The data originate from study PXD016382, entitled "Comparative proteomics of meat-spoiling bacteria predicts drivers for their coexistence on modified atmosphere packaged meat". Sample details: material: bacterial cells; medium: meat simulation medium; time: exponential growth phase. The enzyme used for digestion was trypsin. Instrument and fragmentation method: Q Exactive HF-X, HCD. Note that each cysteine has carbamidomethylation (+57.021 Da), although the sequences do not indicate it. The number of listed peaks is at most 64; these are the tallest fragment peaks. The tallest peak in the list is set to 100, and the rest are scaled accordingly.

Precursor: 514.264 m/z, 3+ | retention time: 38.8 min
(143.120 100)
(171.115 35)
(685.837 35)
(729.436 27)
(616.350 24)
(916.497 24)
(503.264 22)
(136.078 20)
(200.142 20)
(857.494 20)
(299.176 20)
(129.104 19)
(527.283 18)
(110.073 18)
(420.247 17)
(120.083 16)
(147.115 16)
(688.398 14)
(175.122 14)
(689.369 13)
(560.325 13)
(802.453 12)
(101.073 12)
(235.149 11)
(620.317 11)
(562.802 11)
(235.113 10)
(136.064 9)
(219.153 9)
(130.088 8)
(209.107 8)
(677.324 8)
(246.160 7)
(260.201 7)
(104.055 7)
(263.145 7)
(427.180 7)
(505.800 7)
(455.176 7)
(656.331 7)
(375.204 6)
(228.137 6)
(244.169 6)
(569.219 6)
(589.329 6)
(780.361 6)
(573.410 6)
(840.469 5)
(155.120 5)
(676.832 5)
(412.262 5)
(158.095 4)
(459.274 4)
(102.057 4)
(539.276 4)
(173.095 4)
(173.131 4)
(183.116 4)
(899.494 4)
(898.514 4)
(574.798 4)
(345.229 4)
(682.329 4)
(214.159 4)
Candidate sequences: {"AVMDAHNLETNGIR": "firm, 99%"}
Modifications: none
Molecular formula: C63H105N21O22S
Calculated monoisotopic mass: 1539.7464 Da
Explained intensity: 49%
Backbone bonds with an ion: 11 of 13
Measured neutral mass: 1539.770 Da
Order not shown by the fragments: A1-V2, G12-I13
Annotation:
- 143.120: a2
- 171.115: b2
- 685.837: y12++
- 916.497: y8
- 200.142: internal NL-CO
- 527.283: y9++
- 110.073: immonium H
- 175.122: y1
- 689.369: y6
- 560.325: y5
- 802.453: y7
- 620.317: y11++
- 562.802: y10++
- 209.107: internal AH
- 677.324: y12-NH3++
- 104.055: immonium M
- 455.176: internal MDAH
- 228.137: internal NL
- 676.832: y12-H2O++
- 158.095: y1-NH3
- 459.274: y4
- 102.057: immonium E
- 345.229: y3
Another precursor seems to contribute: AVQLIQEAR, charge 2, m/z 514.31; its peaks: y2 246.160, b3 299.176, y3 375.204, b4 412.262, y4 503.264, y5 616.350, y6 729.436, y7 857.494